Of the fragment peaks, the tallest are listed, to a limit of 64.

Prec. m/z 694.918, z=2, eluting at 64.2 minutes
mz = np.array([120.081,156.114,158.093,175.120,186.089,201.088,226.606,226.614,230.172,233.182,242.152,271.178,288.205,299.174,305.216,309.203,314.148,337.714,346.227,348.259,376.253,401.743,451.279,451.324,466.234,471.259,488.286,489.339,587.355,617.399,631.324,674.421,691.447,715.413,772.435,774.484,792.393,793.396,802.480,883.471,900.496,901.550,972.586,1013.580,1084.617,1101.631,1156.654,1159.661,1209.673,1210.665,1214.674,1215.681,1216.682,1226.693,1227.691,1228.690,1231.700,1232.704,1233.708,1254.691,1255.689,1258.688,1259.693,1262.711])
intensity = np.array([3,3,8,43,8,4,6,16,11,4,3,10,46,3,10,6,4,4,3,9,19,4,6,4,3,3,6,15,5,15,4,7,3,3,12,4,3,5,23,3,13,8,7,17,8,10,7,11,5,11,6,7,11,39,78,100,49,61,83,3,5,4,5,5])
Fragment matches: 288.205 = y2; 175.120 = y1; 802.480 = b5; 376.253 = b1; 1013.580 = y9; 489.339 = b2; 617.399 = b3; 900.496 = y8; 772.435 = y7; 271.178 = y2-NH3; 1101.631 = b8; 305.216 = whole tag; 348.259 = a1; 901.550 = b6; 158.093 = y1-NH3; 972.586 = b7; 674.421 = b4; 488.286 = y4; 587.355 = y5; 774.484 = a5; 314.148 = internal-QGQ; 471.259 = y4-NH3; 715.413 = y6; 883.471 = y8-NH3; 299.174 = internal-LQG
Peptide call: (tmtpro)-ALQGQVAELR (confident)
Modified residues: a TMTpro tag on the N-terminus | Calculated mass: 1387.8108 Da | Share of listed intensity explained: 34% | Backbone bonds with an ion: 9 of 9 | From protein: Rho GTPase-activating protein 22 (Arhgap22, Q8BL80) | Residues: 602-611 | Protein's organism: Mus musculus | Observed mass: 1387.821 Da

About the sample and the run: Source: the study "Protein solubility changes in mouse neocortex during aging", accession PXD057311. Source organism: Mus musculus. The sample: run type: fraction series; material: neocortex; fraction: basic pH fraction 64. Digest: trypsin. Spectra from Orbitrap Exploris 480, fragmentation method HCD.